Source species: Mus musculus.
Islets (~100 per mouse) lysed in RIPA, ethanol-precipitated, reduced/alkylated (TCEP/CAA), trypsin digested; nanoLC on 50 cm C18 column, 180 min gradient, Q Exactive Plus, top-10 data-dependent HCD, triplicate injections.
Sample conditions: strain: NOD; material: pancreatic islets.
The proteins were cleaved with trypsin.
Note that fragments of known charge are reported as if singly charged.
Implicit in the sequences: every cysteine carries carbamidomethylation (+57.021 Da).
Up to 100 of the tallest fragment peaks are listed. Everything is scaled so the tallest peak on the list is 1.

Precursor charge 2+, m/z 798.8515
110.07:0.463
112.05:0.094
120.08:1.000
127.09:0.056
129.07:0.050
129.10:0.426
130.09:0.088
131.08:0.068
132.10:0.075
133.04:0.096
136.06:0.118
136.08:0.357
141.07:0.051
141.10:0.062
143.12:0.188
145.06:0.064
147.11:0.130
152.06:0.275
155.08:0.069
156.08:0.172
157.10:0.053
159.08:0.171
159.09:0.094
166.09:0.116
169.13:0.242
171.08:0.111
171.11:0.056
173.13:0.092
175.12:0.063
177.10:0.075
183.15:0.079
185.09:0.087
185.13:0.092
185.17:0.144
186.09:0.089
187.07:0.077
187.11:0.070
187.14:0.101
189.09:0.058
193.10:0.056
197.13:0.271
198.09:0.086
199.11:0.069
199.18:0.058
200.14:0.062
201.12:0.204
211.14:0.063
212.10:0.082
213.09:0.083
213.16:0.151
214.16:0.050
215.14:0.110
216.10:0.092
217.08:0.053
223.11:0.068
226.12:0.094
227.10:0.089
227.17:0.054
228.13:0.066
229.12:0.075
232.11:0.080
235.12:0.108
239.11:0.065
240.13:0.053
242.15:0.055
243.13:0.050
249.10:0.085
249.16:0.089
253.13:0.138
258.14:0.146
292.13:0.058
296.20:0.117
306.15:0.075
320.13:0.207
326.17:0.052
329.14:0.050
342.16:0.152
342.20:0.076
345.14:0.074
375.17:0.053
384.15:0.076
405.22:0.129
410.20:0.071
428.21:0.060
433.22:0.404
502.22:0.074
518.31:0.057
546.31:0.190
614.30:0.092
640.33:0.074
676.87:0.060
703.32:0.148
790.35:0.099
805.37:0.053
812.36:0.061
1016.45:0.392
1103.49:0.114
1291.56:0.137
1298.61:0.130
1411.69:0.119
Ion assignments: 342.16 -> y2 | 703.32 -> y5 | 790.35 -> y6 | 1016.45 -> y8 | 1103.49 -> y9 | 1291.56 -> y11 | 159.08 -> b2 | 306.15 -> b3 | 141.07 -> b2-H2O | 375.17 -> b4-H2O | 131.08 -> a2 | 292.13 -> internal GFS | 110.07 -> imm H | 120.08 -> imm F | 136.08 -> imm Y | 159.09 -> imm W
Assignment: TGFSTSPESPYTHW (90%)
Mods: none
Molecular formula: C73H97N17O24
Calculated mass: 1595.6892 Da
Protein match: Protein arginine N-methyltransferase 1 (Prmt1, Q9JIF0)
Taxon: Mus musculus
Cleavage: one end was not made by the enzyme
Order taken from the database: T1-G2, S4-T5, P7-E8, P10-T12, H13-W14